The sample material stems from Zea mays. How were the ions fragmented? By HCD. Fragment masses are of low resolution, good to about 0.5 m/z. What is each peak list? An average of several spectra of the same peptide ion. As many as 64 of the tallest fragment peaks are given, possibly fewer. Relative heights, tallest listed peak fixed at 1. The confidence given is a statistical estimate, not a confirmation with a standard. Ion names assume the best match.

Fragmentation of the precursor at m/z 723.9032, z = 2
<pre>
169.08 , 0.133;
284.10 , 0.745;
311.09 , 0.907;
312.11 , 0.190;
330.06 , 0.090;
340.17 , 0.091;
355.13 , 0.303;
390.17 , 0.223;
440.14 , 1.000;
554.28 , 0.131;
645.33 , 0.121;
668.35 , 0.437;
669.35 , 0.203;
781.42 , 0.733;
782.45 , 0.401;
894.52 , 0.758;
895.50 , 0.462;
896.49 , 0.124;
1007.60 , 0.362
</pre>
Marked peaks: y2 +HK at 284.10, y3 +A at 355.13, y6 +VDV at 668.35, y7 +L at 781.42, y8 +I at 894.52, y9 +I at 1007.60, b2 +YF at 311.09, b3 +E at 440.14, y6 M+1 at 669.35, y7 M+1 at 782.45, y8 M+1 at 895.50
ID: YFEIILVDVAHK
Match probability: 0.99
PTMs: none; Matched intensity: 85%